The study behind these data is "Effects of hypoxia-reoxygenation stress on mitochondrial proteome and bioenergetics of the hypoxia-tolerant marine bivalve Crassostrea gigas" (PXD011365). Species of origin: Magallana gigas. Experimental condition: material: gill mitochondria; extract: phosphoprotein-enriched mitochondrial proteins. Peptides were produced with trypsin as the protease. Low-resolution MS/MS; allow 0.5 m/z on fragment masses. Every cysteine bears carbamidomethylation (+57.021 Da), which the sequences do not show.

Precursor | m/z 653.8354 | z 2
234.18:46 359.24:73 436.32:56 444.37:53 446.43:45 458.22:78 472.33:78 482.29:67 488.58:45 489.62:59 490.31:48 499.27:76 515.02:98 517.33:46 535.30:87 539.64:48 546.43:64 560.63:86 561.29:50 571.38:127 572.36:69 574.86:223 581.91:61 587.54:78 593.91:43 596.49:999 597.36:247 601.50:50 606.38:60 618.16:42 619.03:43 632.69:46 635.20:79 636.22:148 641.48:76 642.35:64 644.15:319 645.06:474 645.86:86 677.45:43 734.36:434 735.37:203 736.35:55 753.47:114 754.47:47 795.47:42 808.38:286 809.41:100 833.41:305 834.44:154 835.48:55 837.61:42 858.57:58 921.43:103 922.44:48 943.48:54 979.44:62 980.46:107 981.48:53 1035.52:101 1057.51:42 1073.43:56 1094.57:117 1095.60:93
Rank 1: SALNLCSDVISK (99%)
Modified residues: only the fixed ones
Chemical formula: C54H95N15O20S
Calculated monoisotopic mass: 1305.6599 Da
Mass error: -2.8 ppm
Bond coverage: 7 of 11
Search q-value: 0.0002
Order not fixed by the main ion series: S1-A2, C6-S7, V9-I10, S11-K12
Annotated peaks: 234.18 is y2; 446.43 is y4; 561.29 is y5; 808.38 is y7; 921.43 is y8; 1035.52 is y9; 574.86 is y10^2+; 499.27 is b5; 1073.43 is b10; 482.29 is b5-NH3; 943.48 is b9-NH3; 645.06 is parent-H2O^2+; 809.41 is y7 isotope; 922.44 is y8 isotope